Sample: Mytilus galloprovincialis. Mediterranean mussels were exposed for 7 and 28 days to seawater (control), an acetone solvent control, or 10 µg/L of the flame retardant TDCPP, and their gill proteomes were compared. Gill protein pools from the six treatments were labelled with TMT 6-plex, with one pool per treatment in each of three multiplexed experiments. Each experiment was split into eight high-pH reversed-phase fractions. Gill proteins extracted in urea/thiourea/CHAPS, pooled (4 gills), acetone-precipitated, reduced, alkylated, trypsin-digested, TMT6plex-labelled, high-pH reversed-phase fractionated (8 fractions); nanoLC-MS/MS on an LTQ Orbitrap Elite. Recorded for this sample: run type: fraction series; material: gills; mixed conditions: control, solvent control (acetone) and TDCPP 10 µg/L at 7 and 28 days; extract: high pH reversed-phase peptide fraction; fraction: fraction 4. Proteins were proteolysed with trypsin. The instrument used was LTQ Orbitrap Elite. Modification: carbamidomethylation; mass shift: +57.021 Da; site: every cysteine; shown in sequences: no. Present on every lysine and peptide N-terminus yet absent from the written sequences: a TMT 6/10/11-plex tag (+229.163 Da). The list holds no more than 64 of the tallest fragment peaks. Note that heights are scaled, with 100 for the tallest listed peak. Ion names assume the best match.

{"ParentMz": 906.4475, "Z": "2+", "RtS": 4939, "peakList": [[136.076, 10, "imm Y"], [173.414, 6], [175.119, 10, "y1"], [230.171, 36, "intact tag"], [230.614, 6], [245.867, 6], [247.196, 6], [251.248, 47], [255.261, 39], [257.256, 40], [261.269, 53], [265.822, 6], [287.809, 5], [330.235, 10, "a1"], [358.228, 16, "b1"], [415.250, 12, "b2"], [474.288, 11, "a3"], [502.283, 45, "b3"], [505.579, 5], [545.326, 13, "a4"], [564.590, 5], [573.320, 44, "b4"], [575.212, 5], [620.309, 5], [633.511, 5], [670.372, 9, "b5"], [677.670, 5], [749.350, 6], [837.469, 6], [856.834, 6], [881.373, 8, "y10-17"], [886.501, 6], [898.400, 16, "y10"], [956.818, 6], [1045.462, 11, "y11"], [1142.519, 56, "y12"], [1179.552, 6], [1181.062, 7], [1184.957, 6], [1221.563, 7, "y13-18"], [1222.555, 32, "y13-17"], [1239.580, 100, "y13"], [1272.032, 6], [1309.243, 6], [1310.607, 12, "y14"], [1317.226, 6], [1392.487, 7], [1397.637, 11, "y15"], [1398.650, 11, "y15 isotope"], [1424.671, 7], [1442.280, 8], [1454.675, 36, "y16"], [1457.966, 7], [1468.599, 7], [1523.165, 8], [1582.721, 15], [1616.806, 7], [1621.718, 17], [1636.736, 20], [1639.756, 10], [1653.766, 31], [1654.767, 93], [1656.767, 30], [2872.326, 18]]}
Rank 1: QGSAPPFSGGYAGGSSR [firm, 99%]
Mass error: +0.2 ppm
Share of listed intensity explained: 46%
Bond coverage: 8 of 16
Species: Mytilus galloprovincialis
Precursor neutral mass: 1810.880 Da